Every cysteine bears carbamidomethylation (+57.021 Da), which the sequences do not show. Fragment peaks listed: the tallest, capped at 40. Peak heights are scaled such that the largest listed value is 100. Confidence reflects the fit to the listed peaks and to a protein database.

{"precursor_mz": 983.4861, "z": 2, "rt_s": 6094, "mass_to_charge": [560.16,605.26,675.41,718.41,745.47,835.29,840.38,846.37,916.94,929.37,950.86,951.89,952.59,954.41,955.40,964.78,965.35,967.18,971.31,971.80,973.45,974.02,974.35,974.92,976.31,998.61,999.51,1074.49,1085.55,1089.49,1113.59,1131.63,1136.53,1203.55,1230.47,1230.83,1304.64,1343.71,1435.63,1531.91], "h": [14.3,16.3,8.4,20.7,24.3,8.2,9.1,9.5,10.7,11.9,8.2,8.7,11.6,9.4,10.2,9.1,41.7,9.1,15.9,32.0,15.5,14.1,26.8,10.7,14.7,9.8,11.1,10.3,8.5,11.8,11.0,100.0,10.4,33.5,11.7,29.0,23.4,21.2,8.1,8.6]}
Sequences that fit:
#1 SFAEGMLVGTEVYHNLAK [90%]
PTMs: none
Chemical formula: C88H136N22O27S
Calculated mass: 1964.9666 Da
Intensity explained: 48%
Cleavages seen: 7 of 17
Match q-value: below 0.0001
From protein: phosphopyruvate hydratase (AB1Y20_018070, A0AB34JN10)
Location: 248-265
Order taken from the database: S1-E4, G5-M6, E11-V12, Y13-K18
Peak annotations: 745.47 (y6); 973.45 (y8); 1074.49 (y9); 1131.63 (y10); 1230.83 (y11); 1343.71 (y12); 1531.91 (y14); 835.29 (b8); 1113.59 (y10-H2O); 605.26 (b6-H2O); 718.41 (b7-H2O); 1203.55 (b12-H2O); 974.35 (precursor-H2O++)

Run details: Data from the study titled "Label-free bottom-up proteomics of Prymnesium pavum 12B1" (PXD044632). The sample originates from Prymnesium parvum. Conditions of this sample: strain: 12B1; material: lyophilized cell pellet; extract: tryptic peptides (urea/SDS lysate). Protease: trypsin. The fragmentation method was CID, and the measurements were made on Orbitrap Fusion. Expect fragment mass errors of up to 0.5 m/z.